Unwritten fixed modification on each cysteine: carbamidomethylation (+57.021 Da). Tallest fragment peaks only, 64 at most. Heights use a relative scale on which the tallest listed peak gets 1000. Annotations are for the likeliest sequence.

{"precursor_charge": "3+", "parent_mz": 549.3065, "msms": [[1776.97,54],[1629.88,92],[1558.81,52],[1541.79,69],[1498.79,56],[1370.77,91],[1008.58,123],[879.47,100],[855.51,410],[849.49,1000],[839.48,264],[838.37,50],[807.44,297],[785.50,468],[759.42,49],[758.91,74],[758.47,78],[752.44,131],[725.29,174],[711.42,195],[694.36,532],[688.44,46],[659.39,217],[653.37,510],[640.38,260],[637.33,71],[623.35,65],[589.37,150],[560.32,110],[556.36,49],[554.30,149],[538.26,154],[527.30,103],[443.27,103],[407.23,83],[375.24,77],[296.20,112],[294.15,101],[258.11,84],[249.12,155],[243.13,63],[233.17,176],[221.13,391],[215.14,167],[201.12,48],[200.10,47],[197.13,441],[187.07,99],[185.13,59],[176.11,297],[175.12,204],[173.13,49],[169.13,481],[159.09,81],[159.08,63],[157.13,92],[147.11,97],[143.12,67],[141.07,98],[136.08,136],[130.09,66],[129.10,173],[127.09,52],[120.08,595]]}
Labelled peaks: 175.12: y1; 538.26: y4; 637.33: y5; 694.36: y6; 807.44: y7; 560.32: y10(2+); 527.30: b4; 640.38: b5; 711.42: b6; 839.48: b7; 623.35: b5-NH3; 120.08: Imm-F
Assignment: RQELLAQLGVSFER [99%]
Chemical formula: C72H120N22O22
Calculated mass: 1644.8948 Da
Error: +1.8 ppm
Bond coverage: 8 of 13
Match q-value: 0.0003
Precursor neutral mass: 1644.898 Da
Residues whose order the peaks leave open: R1-L4, S11-E13

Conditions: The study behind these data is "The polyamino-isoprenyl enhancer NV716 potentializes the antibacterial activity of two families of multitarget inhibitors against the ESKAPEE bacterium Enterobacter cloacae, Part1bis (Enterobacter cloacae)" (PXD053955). The sample was prepared from Enterobacter cloacae. The sample: strain: ATCC 23355; material: cell lysate; extract: streptavidin enrichment of click-labelled proteins. The enzyme used for digestion was trypsin. What were the spectra measured on? Q Exactive Plus. Processing: isotope clusters collapsed and converted to charge 1; other peaks left as measured.